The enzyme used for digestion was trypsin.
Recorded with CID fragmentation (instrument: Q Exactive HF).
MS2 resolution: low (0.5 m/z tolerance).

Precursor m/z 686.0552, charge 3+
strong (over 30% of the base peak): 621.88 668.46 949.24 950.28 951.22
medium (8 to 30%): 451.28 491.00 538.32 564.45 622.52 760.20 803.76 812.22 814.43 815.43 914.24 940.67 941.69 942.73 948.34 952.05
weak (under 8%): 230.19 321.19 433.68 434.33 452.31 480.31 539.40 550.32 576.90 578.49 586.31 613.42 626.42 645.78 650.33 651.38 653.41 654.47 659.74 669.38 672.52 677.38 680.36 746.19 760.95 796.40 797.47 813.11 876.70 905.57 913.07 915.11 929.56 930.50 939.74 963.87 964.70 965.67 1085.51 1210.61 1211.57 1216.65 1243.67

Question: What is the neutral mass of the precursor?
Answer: 2055.144 Da, where the mass equals 3 times (m/z − 1.00728).

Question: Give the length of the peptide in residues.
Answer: It has 9 residues.

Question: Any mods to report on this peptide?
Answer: Yes. On the peptide: a TMTpro tag on the N-terminus, a TMTpro tag on K2 and a TMTpro tag on K9.

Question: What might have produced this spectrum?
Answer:
1. (+304.21)-EK(+304.21)NFDEFSK(+304.21) (99%)

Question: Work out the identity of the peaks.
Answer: y1 = 451.28, y1 isotope = 452.31, b3^2 = 491.00, y2 = 538.32, y2 isotope = 539.40, b4^2 = 564.45, b5^2 = 621.88, y3-NH3 = 668.46, y3-NH3 isotope = 669.38, b7^2 = 760.20, b8^2 or y8-NH3^2 = 803.76, y8^2 = 812.22, y4 = 814.43, y4 isotope = 815.43, y5 = 929.56

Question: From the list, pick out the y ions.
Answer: y1, y2, y4, y5 and y8.

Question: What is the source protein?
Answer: Mediator of RNA polymerase II transcription subunit 1 (MED1, Q15648), residues 144 to 152.